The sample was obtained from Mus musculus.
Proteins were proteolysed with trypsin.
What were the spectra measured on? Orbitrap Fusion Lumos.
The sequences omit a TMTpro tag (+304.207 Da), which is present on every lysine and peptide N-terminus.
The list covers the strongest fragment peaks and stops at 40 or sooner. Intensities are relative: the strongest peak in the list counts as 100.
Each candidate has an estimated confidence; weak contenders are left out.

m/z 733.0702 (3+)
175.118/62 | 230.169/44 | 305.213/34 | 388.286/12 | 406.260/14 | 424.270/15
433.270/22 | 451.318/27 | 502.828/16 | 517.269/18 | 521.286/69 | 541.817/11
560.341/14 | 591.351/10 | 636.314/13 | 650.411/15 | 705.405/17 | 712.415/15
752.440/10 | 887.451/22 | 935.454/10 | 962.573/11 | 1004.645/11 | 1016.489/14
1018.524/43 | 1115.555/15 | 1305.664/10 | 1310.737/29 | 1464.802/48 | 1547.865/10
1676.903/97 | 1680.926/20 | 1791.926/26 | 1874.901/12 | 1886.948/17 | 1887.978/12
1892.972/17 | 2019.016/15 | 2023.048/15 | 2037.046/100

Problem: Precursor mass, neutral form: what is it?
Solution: From (m/z − 1.00728) × 3 we get 2196.189 Da.

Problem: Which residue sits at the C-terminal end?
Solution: That is arginine (R).

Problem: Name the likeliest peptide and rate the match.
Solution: TN(+0.98)EKVELQELNDR, probability 0.99

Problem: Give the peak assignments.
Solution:
y1	175.12
intact tag	305.21
b1	406.26
y4	517.27
b2	521.29
b4++	541.82
b5++	591.35
b7++	712.42
y7	887.45
y8	1016.49
y9	1115.56
b6	1310.74
y10	1547.87
y11	1676.90
b9	1680.93
y12	1791.93

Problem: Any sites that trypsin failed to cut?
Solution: 1 (after K4).

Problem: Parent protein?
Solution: Vimentin (Vim, P20152), residues 101 to 113 (shared; other genes: 1).

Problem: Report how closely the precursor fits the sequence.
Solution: The m/z calculates to 733.0701, so the error is +0.2 ppm.

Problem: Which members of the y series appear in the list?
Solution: y1, y4, y7, y8, y9, y10, y11 and y12.